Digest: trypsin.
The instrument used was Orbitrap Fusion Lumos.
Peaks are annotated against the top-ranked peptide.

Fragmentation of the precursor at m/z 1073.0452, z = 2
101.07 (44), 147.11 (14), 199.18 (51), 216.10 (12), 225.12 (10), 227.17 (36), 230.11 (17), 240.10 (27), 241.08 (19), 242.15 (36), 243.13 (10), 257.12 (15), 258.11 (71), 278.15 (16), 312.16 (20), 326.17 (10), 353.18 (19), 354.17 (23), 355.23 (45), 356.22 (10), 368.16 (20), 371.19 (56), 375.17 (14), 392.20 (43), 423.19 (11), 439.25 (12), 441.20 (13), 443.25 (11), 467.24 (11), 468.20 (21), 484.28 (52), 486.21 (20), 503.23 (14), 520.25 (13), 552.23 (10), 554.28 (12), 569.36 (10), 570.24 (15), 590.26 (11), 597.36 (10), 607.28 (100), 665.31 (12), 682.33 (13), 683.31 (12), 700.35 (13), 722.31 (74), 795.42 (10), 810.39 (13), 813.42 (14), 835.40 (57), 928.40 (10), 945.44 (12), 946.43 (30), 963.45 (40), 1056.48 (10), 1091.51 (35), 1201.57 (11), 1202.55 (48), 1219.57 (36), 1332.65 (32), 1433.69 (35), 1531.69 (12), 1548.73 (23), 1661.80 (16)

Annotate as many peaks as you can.
  147.11 y1 +K
  278.15 y2 +M
  392.20 y3 +N
  520.25 y4 +Q
  607.28 y5 +S
  722.31 y6 +D
  835.40 y7 +L
  963.45 y8 +Q
  1091.51 y9 +Q
  1219.57 y10 +Q
  1332.65 y11 +L
  1433.69 y12 +T
  1548.73 y13 +D
  1661.80 y14 +L
  227.17 b2 +LL
  355.23 b3 +Q
  484.28 b4 +E
  597.36 b5 +L
  813.42 b7 +DT
  375.17 y3-NH3
  503.23 y4-NH3
  590.26 y5-NH3
  945.44 y8-H2O
  946.43 y8-NH3
  1201.57 y10-H2O
  1202.55 y10-NH3
  1531.69 y13-NH3
  467.24 b4-NH3
  795.42 b7-H2O
  199.18 a2
  569.36 a5
  216.10 int(SQ)
  225.12 int(EL-H2O)
  230.11 int(QE-CO)
  240.10 int(QE-H2O)
  242.15 int(LQ)
  243.13 int(EL)
  257.12 int(QQ)
  258.11 int(QE)
  353.18 int(LQE-H2O)
  371.19 int(LQE)
  443.25 int(LDTL)
  101.07 Q immonium

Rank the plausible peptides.
LLQELDTLQQQLDSQNMK
Confidence: 99%